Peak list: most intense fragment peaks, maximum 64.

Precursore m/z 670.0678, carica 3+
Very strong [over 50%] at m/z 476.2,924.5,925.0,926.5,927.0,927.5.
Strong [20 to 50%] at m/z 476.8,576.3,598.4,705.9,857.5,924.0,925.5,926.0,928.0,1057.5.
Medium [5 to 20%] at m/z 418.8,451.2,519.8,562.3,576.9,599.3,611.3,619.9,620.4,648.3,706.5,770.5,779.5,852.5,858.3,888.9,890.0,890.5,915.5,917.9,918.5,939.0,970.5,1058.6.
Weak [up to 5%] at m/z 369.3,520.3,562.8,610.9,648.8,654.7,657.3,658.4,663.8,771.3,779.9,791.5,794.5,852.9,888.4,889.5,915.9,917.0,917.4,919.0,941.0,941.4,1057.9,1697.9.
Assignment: [TMTpro]-K[TMTpro]VDSLSGDFK[TMTpro] [0.99]
Calculated mass: 2007.1822 Da; Precursor error: -0.3 ppm; Bond coverage: 9 of 9; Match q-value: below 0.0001; Organism: Streptomyces formicae; Order not fixed by the main ion series: none
Marked peaks: b(3)(2+) at 476.2; b(8)(2+) at 705.9; y(7) at 1057.5; y(2) at 598.4; b(5)(2+) at 576.3; y(5) at 857.5; b(6)(2+) at 619.9; y(4) at 770.5; b(4)(2+) at 519.8; b(9)(2+) at 779.5; y(1) at 451.2; b(2)(2+) at 418.8; y(5) isotope at 858.3; y(2) isotope at 599.3; y(6) at 970.5; b(7)(2+) at 648.3; b(6)-H2O(2+) at 610.9; b(1)(2+) at 369.3; y(4) isotope at 771.3

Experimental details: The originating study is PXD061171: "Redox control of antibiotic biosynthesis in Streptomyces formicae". Sample source (organism): Streptomyces formicae. Conditions of this sample: material: whole-cell biomass; medium: SFM agar; time: 5 days growth. Digested with trypsin. These are CID spectra acquired on Orbitrap Eclipse. The fragment scans are low resolution (about ±0.5 m/z).